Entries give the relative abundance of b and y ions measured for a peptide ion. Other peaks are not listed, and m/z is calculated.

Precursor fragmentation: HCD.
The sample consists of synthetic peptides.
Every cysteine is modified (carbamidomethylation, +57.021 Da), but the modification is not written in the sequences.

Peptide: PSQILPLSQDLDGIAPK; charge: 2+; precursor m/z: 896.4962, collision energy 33
Mz = 147.113; h = 3; ion = y(1)
Mz = 185.092; h = 5; ion = b(2)
Mz = 244.166; h = 24; ion = y(2)
Mz = 313.151; h = 100; ion = b(3)
Mz = 315.203; h = 16; ion = y(3)
Mz = 426.235; h = 98; ion = b(4)
Mz = 428.287; h = 2; ion = y(4)
Mz = 485.308; h = 26; ion = y(5)
Mz = 539.319; h = 25; ion = b(5)
Mz = 600.335; h = 5; ion = y(6)
Mz = 627.340; h = 5; ion = y(12)++
Mz = 636.372; h = 5; ion = b(6)
Mz = 683.882; h = 2; ion = y(13)++
Mz = 713.419; h = 8; ion = y(7)
Mz = 749.456; h = 2; ion = b(7)
Mz = 828.446; h = 4; ion = y(8)
Mz = 836.488; h = 1; ion = b(8)
Mz = 956.505; h = 3; ion = y(9)
Mz = 1043.537; h = 10; ion = y(10)
Mz = 1079.573; h = 1; ion = b(10)
Mz = 1156.621; h = 4; ion = y(11)
Mz = 1253.674; h = 77; ion = y(12)
Mz = 1307.684; h = 1; ion = b(12)
Mz = 1364.706; h = 1; ion = b(13)
Mz = 1366.758; h = 14; ion = y(13)
Mz = 1479.842; h = 3; ion = y(14)
Mz = 1694.932; h = 1; ion = y(16)

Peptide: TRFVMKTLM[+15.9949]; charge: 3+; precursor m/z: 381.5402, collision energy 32
Mz = 166.053; h = 86; ion = y(1)
Mz = 258.156; h = 100; ion = b(2)
Mz = 279.137; h = 15; ion = y(2)
Mz = 380.185; h = 8; ion = y(3)
Mz = 405.224; h = 94; ion = b(3)
Mz = 432.742; h = 8; ion = b(7)++
Mz = 489.284; h = 5; ion = b(8)++
Mz = 504.293; h = 62; ion = b(4)
Mz = 508.280; h = 22; ion = y(4)
Mz = 635.333; h = 16; ion = b(5)
Mz = 639.320; h = 17; ion = y(5)
Mz = 763.428; h = 9; ion = b(6)

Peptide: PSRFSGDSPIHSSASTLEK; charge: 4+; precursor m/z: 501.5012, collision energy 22
Mz = 147.113; h = 27; ion = y(1)
Mz = 185.092; h = 5; ion = b(2)
Mz = 276.155; h = 7; ion = y(2)
Mz = 288.150; h = 8; ion = b(5)++
Mz = 374.175; h = 28; ion = b(7)++
Mz = 394.528; h = 100; ion = b(11)+++
Mz = 417.691; h = 11; ion = b(8)++
Mz = 419.554; h = 7; ion = y(12)+++
Mz = 423.539; h = 39; ion = b(12)+++
Mz = 452.549; h = 12; ion = b(13)+++
Mz = 466.217; h = 29; ion = b(9)++
Mz = 480.243; h = 45; ion = y(9)++
Mz = 505.239; h = 5; ion = b(15)+++
Mz = 522.759; h = 27; ion = b(10)++
Mz = 577.319; h = 8; ion = y(5)
Mz = 585.312; h = 16; ion = y(11)++
Mz = 591.289; h = 14; ion = b(11)++
Mz = 628.828; h = 21; ion = y(12)++
Mz = 635.982; h = 77; ion = y(18)+++
Mz = 648.356; h = 13; ion = y(6)
Mz = 686.341; h = 6; ion = y(13)++
Mz = 735.388; h = 19; ion = y(7)
Mz = 807.879; h = 12; ion = b(16)++
Mz = 822.420; h = 37; ion = y(8)

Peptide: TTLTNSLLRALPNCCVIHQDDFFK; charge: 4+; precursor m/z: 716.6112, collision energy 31
Mz = 147.113; h = 88; ion = y(1)
Mz = 203.103; h = 100; ion = b(2)
Mz = 294.181; h = 50; ion = y(2)
Mz = 441.250; h = 27; ion = y(3)
Mz = 468.714; h = 52; ion = y(7)++
Mz = 525.256; h = 13; ion = y(8)++
Mz = 536.311; h = 12; ion = b(10)++
Mz = 556.277; h = 27; ion = y(4)
Mz = 671.304; h = 21; ion = y(5)
Mz = 778.389; h = 17; ion = y(19)+++
Mz = 799.362; h = 40; ion = y(6)
Mz = 816.403; h = 40; ion = y(20)+++
Mz = 840.369; h = 40; ion = y(13)++
Mz = 850.086; h = 74; ion = y(21)+++
Mz = 887.781; h = 40; ion = y(22)+++
Mz = 936.421; h = 78; ion = y(7)
Mz = 1049.505; h = 55; ion = y(8)
Mz = 1148.573; h = 26; ion = y(9)

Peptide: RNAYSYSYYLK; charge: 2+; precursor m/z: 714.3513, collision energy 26
Mz = 147.113; h = 50; ion = y(1)
Mz = 260.197; h = 46; ion = y(2)
Mz = 421.693; h = 7; ion = b(7)++
Mz = 423.260; h = 23; ion = y(3)
Mz = 503.225; h = 3; ion = b(8)++
Mz = 505.252; h = 5; ion = b(4)
Mz = 584.757; h = 15; ion = b(9)++
Mz = 586.324; h = 6; ion = y(4)
Mz = 592.284; h = 2; ion = b(5)
Mz = 673.356; h = 6; ion = y(5)
Mz = 755.347; h = 10; ion = b(6)
Mz = 842.379; h = 27; ion = b(7)
Mz = 923.451; h = 2; ion = y(7)
Mz = 1005.442; h = 97; ion = b(8)
Mz = 1168.506; h = 100; ion = b(9)
Mz = 1271.594; h = 5; ion = y(10)
Mz = 1281.590; h = 60; ion = b(10)

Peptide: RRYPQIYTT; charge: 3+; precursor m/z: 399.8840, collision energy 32
Mz = 120.066; h = 70; ion = y(1)
Mz = 157.108; h = 2; ion = b(2)++
Mz = 221.113; h = 7; ion = y(2)
Mz = 238.640; h = 3; ion = b(3)++
Mz = 287.166; h = 4; ion = b(4)++
Mz = 313.210; h = 1; ion = b(2)
Mz = 351.196; h = 100; ion = b(5)++
Mz = 407.738; h = 82; ion = b(6)++
Mz = 476.273; h = 12; ion = b(3)
Mz = 489.269; h = 69; ion = b(7)++
Mz = 539.793; h = 10; ion = b(8)++
Mz = 573.326; h = 5; ion = b(4)
Mz = 701.384; h = 10; ion = b(5)
Mz = 814.468; h = 12; ion = b(6)
Mz = 977.532; h = 2; ion = b(7)

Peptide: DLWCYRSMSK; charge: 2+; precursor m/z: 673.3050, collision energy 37
Mz = 147.113; h = 21; ion = y(1)
Mz = 229.118; h = 16; ion = b(2)
Mz = 234.145; h = 26; ion = y(2)
Mz = 365.185; h = 3; ion = y(3)
Mz = 415.198; h = 7; ion = b(3)
Mz = 447.700; h = 1; ion = b(6)++
Mz = 452.217; h = 10; ion = y(4)
Mz = 466.210; h = 7; ion = y(7)++
Mz = 559.250; h = 23; ion = y(8)++
Mz = 575.228; h = 2; ion = b(4)
Mz = 608.318; h = 15; ion = y(5)
Mz = 615.792; h = 3; ion = y(9)++
Mz = 771.382; h = 41; ion = y(6)
Mz = 894.393; h = 6; ion = b(6)
Mz = 931.412; h = 100; ion = y(7)
Mz = 981.425; h = 7; ion = b(7)
Mz = 1112.465; h = 5; ion = b(8)
Mz = 1117.492; h = 52; ion = y(8)
Mz = 1199.497; h = 4; ion = b(9)

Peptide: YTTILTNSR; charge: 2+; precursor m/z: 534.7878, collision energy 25
Mz = 175.119; h = 5; ion = y(1)
Mz = 262.151; h = 2; ion = y(2)
Mz = 265.118; h = 42; ion = b(2)
Mz = 295.666; h = 1; ion = y(5)++
Mz = 352.208; h = 2; ion = y(6)++
Mz = 366.166; h = 10; ion = b(3)
Mz = 376.194; h = 10; ion = y(3)
Mz = 402.732; h = 10; ion = y(7)++
Mz = 453.256; h = 3; ion = y(8)++
Mz = 477.242; h = 53; ion = y(4)
Mz = 479.250; h = 9; ion = b(4)
Mz = 590.326; h = 100; ion = y(5)
Mz = 592.334; h = 4; ion = b(5)
Mz = 693.382; h = 1; ion = b(6)
Mz = 703.410; h = 37; ion = y(6)
Mz = 804.457; h = 88; ion = y(7)
Mz = 905.505; h = 12; ion = y(8)

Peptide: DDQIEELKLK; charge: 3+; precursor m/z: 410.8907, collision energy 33
Mz = 147.113; h = 100; ion = y(1)
Mz = 231.061; h = 37; ion = b(2)
Mz = 251.192; h = 17; ion = y(4)++
Mz = 260.197; h = 52; ion = y(2)
Mz = 315.713; h = 4; ion = y(5)++
Mz = 359.120; h = 17; ion = b(3)
Mz = 380.234; h = 20; ion = y(6)++
Mz = 388.292; h = 39; ion = y(3)
Mz = 436.776; h = 14; ion = y(7)++
Mz = 472.204; h = 3; ion = b(4)
Mz = 501.376; h = 29; ion = y(4)
Mz = 558.319; h = 3; ion = y(9)++
Mz = 630.419; h = 37; ion = y(5)
Mz = 759.461; h = 49; ion = y(6)
Mz = 872.545; h = 7; ion = y(7)